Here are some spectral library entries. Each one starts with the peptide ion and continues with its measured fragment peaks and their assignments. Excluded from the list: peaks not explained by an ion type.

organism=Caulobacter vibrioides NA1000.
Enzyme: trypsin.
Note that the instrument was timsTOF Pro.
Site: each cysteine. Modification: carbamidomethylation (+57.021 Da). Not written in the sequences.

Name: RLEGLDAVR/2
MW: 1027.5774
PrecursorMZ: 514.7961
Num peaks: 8
345.224 6 y3
399.233 1 b3
630.357 3 y6
684.367 12 b6
755.401 4 b7
759.400 1 y7
872.487 3 y8
1028.585 100 precursor
Probability correct: 0.95

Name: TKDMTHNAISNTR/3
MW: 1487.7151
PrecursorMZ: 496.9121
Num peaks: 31
252.107 5 internal HN
259.139 4 y2-17
345.174 5 b3
373.181 6 y3-17
390.208 11 y3
448.225 7 y8-17^2
477.240 80 y4
485.182 18 internal DMTH
550.267 6 b10^2
559.252 6 b5-18
590.323 67 y5
661.362 63 y6
714.321 16 b6
758.375 11 y7-17
775.404 47 y7
810.352 8 b7-18
828.365 24 b7
871.408 9 a8
881.392 6 b8-18
895.442 9 y8-17
899.402 17 b8
912.464 56 y8
996.483 10 y9-17
1013.512 32 y9
1126.536 5 y10-18
1144.548 17 y10
1259.581 100 y11
1370.653 7 y12-17
1387.675 12 y12
1388.677 14 y12 iso1
1488.724 21 precursor
Probability correct: 0.99

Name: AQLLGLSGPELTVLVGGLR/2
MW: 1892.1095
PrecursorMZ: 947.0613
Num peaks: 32
313.187 35 b3
355.233 5 internal QLL
398.276 9 a4
402.245 24 y4
426.272 17 b4
455.296 4 y9-18^2
466.267 6 b5-17
483.293 28 b5
501.315 13 y5
568.382 18 a6
579.350 9 b6-17
596.377 44 b6
614.397 24 y6
655.417 7 a7
665.401 6 b7-18
683.406 31 b7
713.468 20 y7
722.415 15 b8-18
740.430 20 b8
814.516 22 y8
927.601 8 y9
1079.609 5 b11
1153.695 33 y11
1210.714 42 y12
1279.733 6 b13
1297.746 33 y13
1467.853 10 y15
1491.882 5 b15
1580.937 23 y16
1676.014 4 y17-18
1694.019 24 y17
1893.113 100 precursor
Probability correct: 0.99